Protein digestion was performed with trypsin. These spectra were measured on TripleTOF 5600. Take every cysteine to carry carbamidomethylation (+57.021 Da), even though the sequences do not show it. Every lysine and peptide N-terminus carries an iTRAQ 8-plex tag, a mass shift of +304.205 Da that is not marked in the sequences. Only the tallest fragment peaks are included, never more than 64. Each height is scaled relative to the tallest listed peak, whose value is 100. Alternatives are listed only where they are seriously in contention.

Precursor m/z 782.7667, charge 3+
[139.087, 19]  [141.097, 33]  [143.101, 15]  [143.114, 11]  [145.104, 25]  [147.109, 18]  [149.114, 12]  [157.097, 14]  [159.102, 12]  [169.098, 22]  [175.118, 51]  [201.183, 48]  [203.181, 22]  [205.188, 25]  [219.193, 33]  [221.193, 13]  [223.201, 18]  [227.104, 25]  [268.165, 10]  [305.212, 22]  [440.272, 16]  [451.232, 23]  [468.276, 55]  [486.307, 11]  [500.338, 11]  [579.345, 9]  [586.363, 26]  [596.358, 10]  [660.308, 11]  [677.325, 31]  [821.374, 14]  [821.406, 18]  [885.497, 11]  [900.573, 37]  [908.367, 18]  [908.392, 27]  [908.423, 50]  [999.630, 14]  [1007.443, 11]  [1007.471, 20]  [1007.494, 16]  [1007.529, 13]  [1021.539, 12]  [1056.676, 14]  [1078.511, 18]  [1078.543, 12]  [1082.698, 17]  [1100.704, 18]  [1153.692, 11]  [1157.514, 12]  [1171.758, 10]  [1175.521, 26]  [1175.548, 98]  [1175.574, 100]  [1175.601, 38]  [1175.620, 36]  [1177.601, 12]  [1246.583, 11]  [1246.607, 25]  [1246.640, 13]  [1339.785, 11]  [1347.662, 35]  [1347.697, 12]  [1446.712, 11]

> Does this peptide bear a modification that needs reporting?
No, nothing to report.

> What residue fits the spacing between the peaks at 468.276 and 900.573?
Here the gap is 432.297, a match for lysine (K) with an iTRAQ 8-plex tag with its residue mass of 432.300.

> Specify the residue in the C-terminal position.
R = arginine.

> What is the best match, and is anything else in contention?
1. YKVTAPAVSGSPEFER - 99%

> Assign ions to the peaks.
y1 = 175.12 | internal PAV = 268.17 | cleaved tag = 305.21 | y3 = 451.23 | b1 = 468.28 | b5++ = 586.36 | y5-NH3 = 660.31 | y5 = 677.33 | y7 = 821.37 | b2 = 900.57 | y8 = 908.42 | b3 = 999.63 | y9 = 1007.47 | y10 = 1078.51 | b4-H2O = 1082.70 | b4 = 1100.70 | y11 = 1175.57 | y12 = 1246.61 | y13 = 1347.66 | y14 = 1446.71

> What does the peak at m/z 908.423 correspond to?
Assignment for m/z 908.423: y8, i.e. the last 8 residues (SGSPEFER), charge 1+.

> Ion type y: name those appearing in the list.
y1, y3, y5, y7, y8, y9, y10, y11, y12, y13 and y14.

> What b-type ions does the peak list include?
b1, b2, b3, b4 and b5.

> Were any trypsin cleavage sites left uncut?
1 missed: after K2.